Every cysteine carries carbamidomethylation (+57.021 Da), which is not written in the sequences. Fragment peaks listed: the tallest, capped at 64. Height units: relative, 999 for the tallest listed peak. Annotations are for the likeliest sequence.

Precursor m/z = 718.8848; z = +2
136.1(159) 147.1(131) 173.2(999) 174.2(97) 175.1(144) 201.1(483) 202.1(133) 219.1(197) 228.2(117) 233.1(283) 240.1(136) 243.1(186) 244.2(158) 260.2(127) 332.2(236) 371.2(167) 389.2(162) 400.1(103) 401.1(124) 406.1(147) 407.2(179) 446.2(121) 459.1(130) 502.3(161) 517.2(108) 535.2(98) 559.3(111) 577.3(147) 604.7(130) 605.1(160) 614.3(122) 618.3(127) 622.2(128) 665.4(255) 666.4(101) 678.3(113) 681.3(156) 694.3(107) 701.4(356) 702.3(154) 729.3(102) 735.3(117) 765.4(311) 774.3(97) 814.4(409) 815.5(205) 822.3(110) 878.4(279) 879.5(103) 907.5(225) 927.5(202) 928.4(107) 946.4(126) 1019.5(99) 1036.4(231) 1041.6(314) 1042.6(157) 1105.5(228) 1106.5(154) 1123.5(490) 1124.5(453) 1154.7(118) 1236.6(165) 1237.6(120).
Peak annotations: y1 +K at 147.1, y2 +L at 260.2, y3 +E at 389.2, y4 +L at 502.3, y5 +Y at 665.4, y7 +NQ at 907.5, y8 +E at 1036.4, y9 +S at 1123.5, y10 +I at 1236.6, b2 +SI at 201.1, b4 +IS at 401.1, y2-NH3 at 243.1, y3-H2O at 371.2, y8-NH3 at 1019.5, y9-H2O at 1105.5, a2 at 173.2, imm Y at 136.1, y5 M+1 at 666.4, y9-H2O M+1 at 1106.5, y10 M+1 at 1237.6
Best match: SIISENQYLELK, 0.99
PTMs: none | Molecular formula: C64H105N15O22 | Error: -0.6 ppm | Explained intensity: 39% | Bond coverage: 9 of 11 | Source protein: Bestrophin, RFP-TM, chloride channel (Tery_1301, Q116E5) | Location: 142-153 | Neutral mass: 1435.755 Da | Residues the ladder does not order: S1-I2, N6-Q7

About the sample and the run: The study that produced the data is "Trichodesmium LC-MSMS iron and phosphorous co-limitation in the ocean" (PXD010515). Sample origin: Trichodesmium erythraeum IMS101. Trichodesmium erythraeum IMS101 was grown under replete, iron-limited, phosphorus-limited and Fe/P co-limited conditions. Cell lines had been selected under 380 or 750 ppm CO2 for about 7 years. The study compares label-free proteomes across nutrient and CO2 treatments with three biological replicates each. Sample conditions: strain: IMS101. Enzyme used for proteolysis: trypsin. Instrument: Orbitrap Fusion. Low-resolution MS/MS; allow 0.5 m/z on fragment masses.